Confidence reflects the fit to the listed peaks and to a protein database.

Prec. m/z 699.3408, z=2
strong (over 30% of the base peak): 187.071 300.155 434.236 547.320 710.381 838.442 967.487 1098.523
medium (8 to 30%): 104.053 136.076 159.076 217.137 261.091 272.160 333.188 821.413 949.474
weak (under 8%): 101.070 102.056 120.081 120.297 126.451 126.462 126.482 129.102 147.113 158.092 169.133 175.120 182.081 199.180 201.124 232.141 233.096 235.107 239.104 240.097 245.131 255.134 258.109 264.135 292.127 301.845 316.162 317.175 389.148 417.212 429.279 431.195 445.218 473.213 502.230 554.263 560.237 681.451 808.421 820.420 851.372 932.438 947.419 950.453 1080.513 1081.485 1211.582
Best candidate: DALMEQYLTTGR (99%)
Mods: none
Chemical formula: C59H96N16O21S
Monoisotopic mass: 1396.6657 Da
Intensity explained: 90%
From protein: Phospholipid/glycerol acyltransferase domain-containing protein (SMACR_05137, A0A8S8ZN09)
Precursor neutral mass: 1396.667 Da
Peak identities: 175.120 is y1; 232.141 is y2; 333.188 is y3; 434.236 is y4; 547.320 is y5; 710.381 is y6; 838.442 is y7; 967.487 is y8; 1098.523 is y9; 187.071 is b2; 300.155 is b3; 431.195 is b4; 560.237 is b5; 158.092 is y1-NH3; 316.162 is y3-NH3; 417.212 is y4-NH3; 821.413 is y7-NH3; 949.474 is y8-H2O; 950.453 is y8-NH3; 1080.513 is y9-H2O; 947.419 is b8-NH3; 159.076 is a2; 272.160 is a3; 217.137 is internal LM-CO; 233.096 is internal ME-CO; 240.097 is internal EQ-H2O; 245.131 is internal LM; 258.109 is internal EQ; 261.091 is internal ME; 264.135 is internal QY-CO; 292.127 is internal QY; 389.148 is internal MEQ; 502.230 is internal LMEQ; 101.070 is immonium Q; 102.056 is immonium E; 104.053 is immonium M; 136.076 is immonium Y

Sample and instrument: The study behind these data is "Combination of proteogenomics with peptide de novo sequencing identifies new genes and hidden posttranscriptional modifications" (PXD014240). Species: Sordaria macrospora. Conditions of this sample: strain: R19027 (wild type); genotype: wild type; genome: PRJNA391581; material: mycelium; time: 7 days; medium: BMM liquid medium; method: trypsin digestion, pH 8. Digestion enzyme: trypsin.